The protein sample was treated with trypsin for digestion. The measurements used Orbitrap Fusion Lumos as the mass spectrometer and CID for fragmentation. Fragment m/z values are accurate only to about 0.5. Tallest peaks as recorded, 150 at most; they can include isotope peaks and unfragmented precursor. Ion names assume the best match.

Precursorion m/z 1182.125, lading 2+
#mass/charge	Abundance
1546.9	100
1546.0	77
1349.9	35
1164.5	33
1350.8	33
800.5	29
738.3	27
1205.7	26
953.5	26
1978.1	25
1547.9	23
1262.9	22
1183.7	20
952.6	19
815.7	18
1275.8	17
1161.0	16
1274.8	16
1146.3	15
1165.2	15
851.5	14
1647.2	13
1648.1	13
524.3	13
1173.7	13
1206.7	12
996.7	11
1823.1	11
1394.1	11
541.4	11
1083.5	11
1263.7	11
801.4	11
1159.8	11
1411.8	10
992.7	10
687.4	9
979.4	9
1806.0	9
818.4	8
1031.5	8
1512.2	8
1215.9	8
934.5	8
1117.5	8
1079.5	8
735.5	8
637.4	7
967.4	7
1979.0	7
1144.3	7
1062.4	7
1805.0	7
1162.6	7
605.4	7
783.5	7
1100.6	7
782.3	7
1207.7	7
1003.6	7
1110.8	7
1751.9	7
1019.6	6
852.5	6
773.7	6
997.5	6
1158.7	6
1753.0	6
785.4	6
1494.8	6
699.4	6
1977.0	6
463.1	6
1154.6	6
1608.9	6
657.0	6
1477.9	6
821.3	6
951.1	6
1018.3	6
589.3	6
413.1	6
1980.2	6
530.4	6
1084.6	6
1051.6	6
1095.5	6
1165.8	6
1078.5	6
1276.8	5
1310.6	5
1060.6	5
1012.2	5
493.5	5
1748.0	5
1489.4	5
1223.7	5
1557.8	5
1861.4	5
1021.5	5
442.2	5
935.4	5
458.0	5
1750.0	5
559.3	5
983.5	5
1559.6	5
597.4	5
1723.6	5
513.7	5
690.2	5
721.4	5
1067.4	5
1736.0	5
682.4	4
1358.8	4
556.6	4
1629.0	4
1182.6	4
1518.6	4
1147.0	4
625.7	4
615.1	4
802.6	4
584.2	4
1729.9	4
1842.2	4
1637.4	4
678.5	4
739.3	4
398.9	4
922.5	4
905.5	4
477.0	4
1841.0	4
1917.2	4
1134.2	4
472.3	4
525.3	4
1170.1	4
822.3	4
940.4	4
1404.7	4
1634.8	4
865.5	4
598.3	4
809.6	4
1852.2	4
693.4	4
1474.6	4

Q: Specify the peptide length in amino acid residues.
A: Number of residues: 23.

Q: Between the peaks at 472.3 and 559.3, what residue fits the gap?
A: The peaks are 87.0 apart, matching serine (S) with residue mass 87.0.

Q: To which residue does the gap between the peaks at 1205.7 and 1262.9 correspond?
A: The residue matching the gap of 57.2 is glycine (G), residue mass 57.0.

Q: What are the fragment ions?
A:
| m/z | ion |
|---|---|
| 524.3 | y4 |
| 637.4 | y5 +I |
| 738.3 | y6 +T |
| 851.5 | y7 +I |
| 952.6 | y8 +T |
| 1051.6 | y9 +V |
| 1205.7 | y11 +PG |
| 1262.9 | y12 +G |
| 1349.9 | y13 +S |
| 1546.0 | y15 +PV |
| 1748.0 | y17 +TT |
| 1805.0 | y18 +G |
| 472.3 | b4 |
| 559.3 | b5 +S |
| 818.4 | b8 +GTT |
| 1158.7 | b12 |
| 1411.8 | b15 +PGV |
| 934.5 | y8-H2O |
| 1629.0 | y16-H2O |
| 1729.9 | y17-H2O |
| 541.4 | b5-H2O |
| 699.4 | b7-H2O |
| 800.5 | b8-H2O |
| 996.7 | b10-H2O |
| 1083.5 | b11-H2O |
| 1494.8 | b16-H2O |
| 1608.9 | b17-NH3 |
| 1823.1 | b19-NH3 |
| 525.3 | y4 iso1 |
| 739.3 | y6 iso1 |
| 852.5 | y7 iso1 |
| 935.4 | y8-H2O iso1 |
| 1206.7 | y11 iso1 |
| 1263.7 | y12 iso1 |
| 1350.8 | y13 iso1 |
| 1806.0 | y18 iso1 |

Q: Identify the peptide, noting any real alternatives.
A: LQVMSGTTPVSGPGVTITIHDPR, 0.99

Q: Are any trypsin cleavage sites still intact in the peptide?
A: No.

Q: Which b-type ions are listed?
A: b4, b5, b8, b12 and b15.